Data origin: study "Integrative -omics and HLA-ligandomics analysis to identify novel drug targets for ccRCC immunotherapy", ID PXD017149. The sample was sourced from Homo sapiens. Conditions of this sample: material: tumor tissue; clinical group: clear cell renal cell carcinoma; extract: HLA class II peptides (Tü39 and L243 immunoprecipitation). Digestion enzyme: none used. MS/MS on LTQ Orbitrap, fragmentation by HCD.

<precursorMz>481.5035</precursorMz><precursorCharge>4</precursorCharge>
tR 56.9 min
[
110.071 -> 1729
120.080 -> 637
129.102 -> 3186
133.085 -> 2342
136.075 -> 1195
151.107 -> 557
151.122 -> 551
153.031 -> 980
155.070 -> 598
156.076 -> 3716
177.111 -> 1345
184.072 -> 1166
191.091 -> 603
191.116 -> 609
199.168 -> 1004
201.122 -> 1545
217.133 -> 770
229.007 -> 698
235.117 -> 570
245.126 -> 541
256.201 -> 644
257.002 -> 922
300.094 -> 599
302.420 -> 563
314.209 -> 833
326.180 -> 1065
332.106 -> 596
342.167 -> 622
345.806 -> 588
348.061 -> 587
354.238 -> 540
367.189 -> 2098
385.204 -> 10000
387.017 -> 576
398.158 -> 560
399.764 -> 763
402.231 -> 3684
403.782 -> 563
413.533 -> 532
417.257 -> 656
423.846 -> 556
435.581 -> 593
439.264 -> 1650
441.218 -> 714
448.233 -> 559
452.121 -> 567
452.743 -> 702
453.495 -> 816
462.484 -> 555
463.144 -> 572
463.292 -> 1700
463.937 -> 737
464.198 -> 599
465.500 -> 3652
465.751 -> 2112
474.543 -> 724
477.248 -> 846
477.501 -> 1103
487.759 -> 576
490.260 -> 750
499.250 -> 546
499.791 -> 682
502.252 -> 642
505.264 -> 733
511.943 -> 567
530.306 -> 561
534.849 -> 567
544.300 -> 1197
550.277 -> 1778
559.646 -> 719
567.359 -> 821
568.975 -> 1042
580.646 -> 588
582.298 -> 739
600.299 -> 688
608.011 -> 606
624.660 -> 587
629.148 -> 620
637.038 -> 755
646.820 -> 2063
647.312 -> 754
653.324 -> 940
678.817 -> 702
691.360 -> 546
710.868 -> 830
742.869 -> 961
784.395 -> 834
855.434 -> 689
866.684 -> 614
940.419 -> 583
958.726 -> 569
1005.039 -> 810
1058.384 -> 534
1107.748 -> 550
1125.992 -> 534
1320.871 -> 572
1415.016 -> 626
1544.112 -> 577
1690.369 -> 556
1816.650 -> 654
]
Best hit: DSARFRYLM(+15.99)AEKLGIH, probability 0.90
Modified residues: oxidation on M9; Molecular formula: C85H135N25O24S; Calculated monoisotopic mass: 1921.9833 Da; Mass error: +0.9 ppm; Bond coverage: 7 of 15; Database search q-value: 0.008; Taxon: Homo sapiens; Precursor neutral mass: 1921.985 Da
Fragment assignments: 156.08: y1, 465.50: prec-CH4SO 4+, 465.75: prec-CH4SO 4+ 13C, 367.19: b6 2+, 110.07: imm. H, 439.26: y4, 136.08: imm. Y, 477.50: prec-NH3 4+ 13C, 326.18: y3, 742.87: b12 2+, 477.25: prec-NH3 4+, 567.36: y5, 505.26: b8 2+, 452.74: y15 4+, 678.82: b11 2+, 120.08: imm. F, 245.13: b6 3+